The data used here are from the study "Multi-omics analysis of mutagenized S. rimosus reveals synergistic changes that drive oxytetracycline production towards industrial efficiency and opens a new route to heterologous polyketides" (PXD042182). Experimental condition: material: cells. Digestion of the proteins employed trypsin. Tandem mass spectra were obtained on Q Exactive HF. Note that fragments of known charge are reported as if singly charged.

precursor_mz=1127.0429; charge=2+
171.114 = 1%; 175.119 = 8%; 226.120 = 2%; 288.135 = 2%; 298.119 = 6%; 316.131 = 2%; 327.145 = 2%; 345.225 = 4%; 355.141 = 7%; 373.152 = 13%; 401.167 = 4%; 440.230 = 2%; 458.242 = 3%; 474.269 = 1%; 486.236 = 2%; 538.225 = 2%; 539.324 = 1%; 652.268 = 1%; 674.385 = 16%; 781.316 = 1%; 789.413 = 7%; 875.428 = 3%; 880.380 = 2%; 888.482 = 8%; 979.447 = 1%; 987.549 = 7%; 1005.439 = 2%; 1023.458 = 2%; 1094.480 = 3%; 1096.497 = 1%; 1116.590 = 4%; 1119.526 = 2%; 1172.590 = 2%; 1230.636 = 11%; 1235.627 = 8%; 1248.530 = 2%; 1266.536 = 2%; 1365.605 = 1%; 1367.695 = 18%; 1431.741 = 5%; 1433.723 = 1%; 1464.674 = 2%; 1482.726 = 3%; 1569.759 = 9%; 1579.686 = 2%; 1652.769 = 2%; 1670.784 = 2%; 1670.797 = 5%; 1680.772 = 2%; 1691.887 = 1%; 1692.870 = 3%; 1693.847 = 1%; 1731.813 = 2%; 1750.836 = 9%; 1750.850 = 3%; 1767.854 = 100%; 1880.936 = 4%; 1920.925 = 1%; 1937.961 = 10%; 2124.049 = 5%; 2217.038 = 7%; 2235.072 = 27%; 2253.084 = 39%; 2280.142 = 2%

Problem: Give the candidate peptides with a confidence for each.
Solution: EWGLPTSDHNEVVDSLEAVR 99%

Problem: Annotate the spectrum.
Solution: 175.12 = y1 +R; 345.23 = y3 +AV; 474.27 = y4 +E; 674.39 = y6 +SL; 789.41 = y7 +D; 888.48 = y8 +V; 987.55 = y9 +V; 1116.59 = y10 +E; 1230.64 = y11 +N; 1367.70 = y12 +H; 1482.73 = y13 +D; 1569.76 = y14 +S; 1670.80 = y15 +T; 1767.85 = y16 +P; 1880.94 = y17 +L; 1937.96 = y18 +G; 2124.05 = y19 +W; 316.13 = b2 +EW; 373.15 = b3 +G; 486.24 = b4 +L; 1023.46 = b9; 1266.54 = b11 +NE; 1365.61 = b12 +V; 1464.67 = b13 +V; 1750.84 = y16-NH3; 875.43 = y16-H2O++; 1920.93 = y18-NH3; 298.12 = b2-H2O; 355.14 = b3-H2O; 1005.44 = b9-H2O; 1248.53 = b11-H2O; 288.14 = a2; 458.24 = a4; 2253.08 = p; 171.11 = int(GL); 401.17 = int(PTSD); 538.23 = int(PTSDH); 652.27 = int(PTSDHN)